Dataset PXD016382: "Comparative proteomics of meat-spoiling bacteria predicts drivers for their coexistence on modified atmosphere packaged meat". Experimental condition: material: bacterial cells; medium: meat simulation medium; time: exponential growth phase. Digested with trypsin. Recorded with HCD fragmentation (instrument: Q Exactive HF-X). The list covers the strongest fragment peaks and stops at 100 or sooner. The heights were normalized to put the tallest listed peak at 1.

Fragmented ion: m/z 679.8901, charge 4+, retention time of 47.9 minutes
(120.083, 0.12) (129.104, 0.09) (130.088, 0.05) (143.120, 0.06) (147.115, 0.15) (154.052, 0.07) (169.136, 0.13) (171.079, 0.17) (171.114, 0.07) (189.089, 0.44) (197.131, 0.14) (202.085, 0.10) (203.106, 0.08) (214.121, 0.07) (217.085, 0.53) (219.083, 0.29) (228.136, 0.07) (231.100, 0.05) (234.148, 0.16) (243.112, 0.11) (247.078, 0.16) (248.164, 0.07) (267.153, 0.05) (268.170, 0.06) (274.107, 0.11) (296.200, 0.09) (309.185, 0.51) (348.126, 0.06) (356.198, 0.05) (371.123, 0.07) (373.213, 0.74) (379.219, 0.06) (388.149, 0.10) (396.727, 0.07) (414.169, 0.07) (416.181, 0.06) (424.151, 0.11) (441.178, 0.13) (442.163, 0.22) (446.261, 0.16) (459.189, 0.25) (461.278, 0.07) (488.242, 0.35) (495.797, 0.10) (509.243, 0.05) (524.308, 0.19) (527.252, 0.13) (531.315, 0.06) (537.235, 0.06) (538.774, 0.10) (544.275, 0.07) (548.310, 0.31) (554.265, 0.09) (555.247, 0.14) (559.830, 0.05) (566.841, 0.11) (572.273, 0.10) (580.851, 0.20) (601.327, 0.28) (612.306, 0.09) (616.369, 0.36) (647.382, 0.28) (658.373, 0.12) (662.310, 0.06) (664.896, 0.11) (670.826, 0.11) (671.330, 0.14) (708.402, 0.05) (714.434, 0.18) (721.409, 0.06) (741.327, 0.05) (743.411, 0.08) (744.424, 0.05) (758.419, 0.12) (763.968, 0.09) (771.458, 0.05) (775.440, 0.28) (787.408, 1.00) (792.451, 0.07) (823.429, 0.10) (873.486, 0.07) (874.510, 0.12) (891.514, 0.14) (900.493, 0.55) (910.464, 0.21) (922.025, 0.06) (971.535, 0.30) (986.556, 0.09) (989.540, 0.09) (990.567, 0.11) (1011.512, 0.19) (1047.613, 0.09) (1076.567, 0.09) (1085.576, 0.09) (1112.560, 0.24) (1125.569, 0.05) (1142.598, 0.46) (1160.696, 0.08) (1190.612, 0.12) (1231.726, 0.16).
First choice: LKDHQVAVVGIAPVVNSDVQVSNISK (0.99)
Modifications: none
Formula: C119H202N34O38
Theoretical neutral mass: 2715.4919 Da
Mass error: +14.5 ppm
Peak assignments: 147.115: y1, 234.148: y2, 461.278: y4, 548.310: y5, 647.382: y6, 775.440: y7, 874.510: y8, 989.540: y9, 1076.567: y10, 1190.612: y11, 743.411: y14++, 721.409: b6, 792.451: b7, 396.727: b7++, 891.514: b8, 446.261: b8++, 495.797: b9++, 1047.613: b10, 524.308: b10++, 1160.696: b11, 580.851: b11++, 1231.726: b12, 616.369: b12++, 664.896: b13++, 714.434: b14++, 763.968: b15++, 922.025: b18++, 129.104: y1-H2O, 130.088: y1-NH3, 758.419: y7-NH3, 379.219: y7-H2O++, 268.170: int APV, 296.200: int PVV, 416.181: int VNSD, 612.306: int PVVNSD
Apparently also in the isolation window: SEGNAIWLDPEK, charge 2, m/z 679.84; its peaks: 217.085: b2, 274.107: b3, 373.213: y3, 388.149: b4, 459.189: b5, 488.242: y4, 572.273: b6, 601.327: y5, 787.408: y6, 900.493: y7, 971.535: y8, 1085.576: y9, 1142.598: y10